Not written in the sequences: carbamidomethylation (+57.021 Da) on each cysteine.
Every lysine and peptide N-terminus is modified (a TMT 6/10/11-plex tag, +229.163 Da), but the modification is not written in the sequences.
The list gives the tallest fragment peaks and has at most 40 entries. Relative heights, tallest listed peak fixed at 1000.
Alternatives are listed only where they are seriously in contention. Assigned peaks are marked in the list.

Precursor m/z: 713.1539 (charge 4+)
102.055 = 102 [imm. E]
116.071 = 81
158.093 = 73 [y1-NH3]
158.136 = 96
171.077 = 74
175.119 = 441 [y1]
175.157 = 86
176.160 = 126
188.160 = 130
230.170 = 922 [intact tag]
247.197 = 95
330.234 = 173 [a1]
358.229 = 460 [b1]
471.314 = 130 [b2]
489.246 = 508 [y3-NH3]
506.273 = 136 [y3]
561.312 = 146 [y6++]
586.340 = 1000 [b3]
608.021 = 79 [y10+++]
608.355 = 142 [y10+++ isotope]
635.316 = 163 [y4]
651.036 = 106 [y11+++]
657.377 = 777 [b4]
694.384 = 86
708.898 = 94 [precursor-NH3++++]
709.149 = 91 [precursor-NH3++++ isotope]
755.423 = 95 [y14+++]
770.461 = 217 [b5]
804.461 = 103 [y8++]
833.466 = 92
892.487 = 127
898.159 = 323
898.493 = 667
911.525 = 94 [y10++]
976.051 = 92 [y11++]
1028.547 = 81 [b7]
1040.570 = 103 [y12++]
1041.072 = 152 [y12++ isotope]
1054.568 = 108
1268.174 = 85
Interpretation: QLDAIEETIKEKEEW(diox)LR
Estimated probability: 0.90
Mods: dioxidation on W15 | Monoisotopic mass: 2848.5791 Da | Intensity explained: 75% | Bonds covered: 12 of 16 | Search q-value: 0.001 | Species: Mus musculus | Neutral mass: 2848.586 Da | Residues whose order the peaks leave open: T8-I9, K10-E11, K12-E13, W15-L16

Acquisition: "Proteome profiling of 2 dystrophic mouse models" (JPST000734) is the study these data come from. The origin of the sample is Mus musculus. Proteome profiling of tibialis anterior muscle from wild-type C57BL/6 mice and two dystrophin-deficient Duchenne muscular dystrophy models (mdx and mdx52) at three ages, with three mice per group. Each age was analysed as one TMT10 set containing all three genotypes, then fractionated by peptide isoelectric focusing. Sample conditions: strain: C57BL/6 background; material: tibialis anterior muscle; health: mixed: healthy and Duchenne muscular dystrophy models; multiplexed genotypes: wild type, mdx, mdx52 (3 mice each); fraction: IEF fraction 47. Protein cleavage by trypsin. Mass spectrometer: Q Exactive. Fragmentation method: HCD.